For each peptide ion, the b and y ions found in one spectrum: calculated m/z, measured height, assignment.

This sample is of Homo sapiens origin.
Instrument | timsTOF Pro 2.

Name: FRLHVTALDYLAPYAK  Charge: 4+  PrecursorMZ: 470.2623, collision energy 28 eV
218.150  31% y2
377.722  54% b6^2+
381.213  56% y3
413.240  60% b7^2+
417.261  20% b3
469.782  46% b8^2+
478.266  45% y4
527.284  51% y9^2+
527.296  53% b9^2+
549.303  100% y5
554.320  85% b4
608.827  37% b10^2+
653.388  29% b5
662.387  11% y6
754.436  30% b6
825.473  30% b7
938.557  19% b8
1053.562  38% y9
1053.584  32% b9
1216.647  24% b10

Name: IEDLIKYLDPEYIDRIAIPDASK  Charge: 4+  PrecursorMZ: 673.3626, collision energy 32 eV
305.182  62% y3
517.262  63% y5
681.375  7% y12^2+
745.896  30% y13^2+
794.422  84% y14^2+
851.936  100% y15^2+
875.487  37% b7
908.478  61% y16^2+
990.010  64% y17^2+
1031.049  53% b17^2+
1087.591  8% b18^2+

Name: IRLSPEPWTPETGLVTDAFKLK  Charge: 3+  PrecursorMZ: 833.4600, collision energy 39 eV
260.197  17% y2
397.232  34% b7^2+
411.740  29% y7^2+
490.272  32% b8^2+
517.816  41% y9^2+
535.360  20% y4
540.795  49% b9^2+
546.327  21% y10^2+
596.850  69% y11^2+
606.397  29% y5
653.843  25% b11^2+
696.404  32% b6
704.367  40% b12^2+
709.898  100% y13^2+
721.424  33% y6
732.878  34% b13^2+
789.420  48% b14^2+
793.457  33% b7
822.472  23% y7
921.540  30% y8
979.536  18% b8
1034.625  29% y9
1080.584  17% b9
1091.646  18% y10
1120.092  46% b20^2+
1306.679  20% b11
1321.736  20% y12
1418.789  12% y13
1577.832  15% b14

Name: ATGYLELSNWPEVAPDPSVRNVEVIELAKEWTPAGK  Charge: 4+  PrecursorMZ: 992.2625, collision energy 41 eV
372.224  39% y4
393.177  55% b4
506.261  42% b5
615.330  52% y11^2+
635.304  20% b6
748.388  100% b7
835.420  48% b8
949.463  33% b9
987.526  42% y9
1100.610  33% y10
1112.110  38% y20^2+
1135.542  20% b10
1198.598  32% b22^2+
1232.595  23% b11
1263.119  27% b23^2+
1312.653  20% b24^2+
1460.706  24% b13

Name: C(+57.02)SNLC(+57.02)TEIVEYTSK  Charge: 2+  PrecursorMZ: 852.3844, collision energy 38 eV
234.145  81% y2
362.113  80% b3
475.197  8% b4
498.256  76% y4
627.298  96% y5
635.228  54% b5
726.367  100% y6
839.451  61% y7
968.494  53% y8
1077.470  24% b9
1229.572  42% y10
1369.576  36% b11

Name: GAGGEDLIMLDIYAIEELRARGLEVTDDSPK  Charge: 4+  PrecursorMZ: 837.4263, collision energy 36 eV
244.166  85% y2
372.151  61% b5
446.225  66% y4
487.178  76% b6
600.262  72% b7
713.346  100% b8
761.368  100% y7
957.471  51% b10
1030.522  71% b19^2+
1060.516  86% y10
1066.041  65% b20^2+
1195.614  17% y21^2+
1317.676  58% y23^2+

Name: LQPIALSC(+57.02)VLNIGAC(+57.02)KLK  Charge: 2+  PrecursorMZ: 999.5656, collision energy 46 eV
452.287  35% b4
523.324  64% b5
548.323  100% y4
636.408  53% b6
676.381  81% y6
789.465  83% y7
883.471  25% b8
903.508  77% y8
982.539  8% b9
1016.592  73% y9
1095.623  50% b10
1322.750  61% b12
1362.723  65% y12
1546.844  8% y14